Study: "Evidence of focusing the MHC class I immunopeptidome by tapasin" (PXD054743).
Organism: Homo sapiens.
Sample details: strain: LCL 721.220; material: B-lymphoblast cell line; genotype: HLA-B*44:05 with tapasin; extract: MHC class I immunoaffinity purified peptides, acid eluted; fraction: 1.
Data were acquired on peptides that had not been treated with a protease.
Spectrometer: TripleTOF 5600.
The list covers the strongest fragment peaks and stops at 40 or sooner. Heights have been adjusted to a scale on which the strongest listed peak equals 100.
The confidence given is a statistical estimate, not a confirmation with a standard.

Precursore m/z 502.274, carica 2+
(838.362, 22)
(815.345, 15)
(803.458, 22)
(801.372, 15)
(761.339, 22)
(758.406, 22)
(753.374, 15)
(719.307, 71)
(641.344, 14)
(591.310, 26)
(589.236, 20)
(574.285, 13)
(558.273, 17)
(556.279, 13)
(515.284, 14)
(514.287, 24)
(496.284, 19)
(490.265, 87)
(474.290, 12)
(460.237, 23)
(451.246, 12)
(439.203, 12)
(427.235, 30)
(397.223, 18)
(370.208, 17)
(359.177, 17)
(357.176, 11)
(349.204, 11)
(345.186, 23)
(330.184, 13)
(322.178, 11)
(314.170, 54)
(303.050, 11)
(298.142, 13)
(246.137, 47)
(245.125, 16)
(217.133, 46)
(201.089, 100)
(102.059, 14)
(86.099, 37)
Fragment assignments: {"490.265": "y(4)", "591.310": "y(5) +T", "803.458": "y(7) +IV", "201.089": "b(2) +AE", "314.170": "b(3) +I", "514.287": "b(5) +VT", "758.406": "b(7) +PF", "574.285": "y(5)-NH3", "496.284": "b(5)-H2O", "86.099": "imm L/I"}
ID: AEIVTPFNI
Conf.: good
Modifications: none; Formula: C47H74N10O14; Matched intensity: 41%; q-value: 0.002; Protein match: DNA-directed RNA polymerase II subunit RPB1 (POLR2A, P24928); Residues: 391-399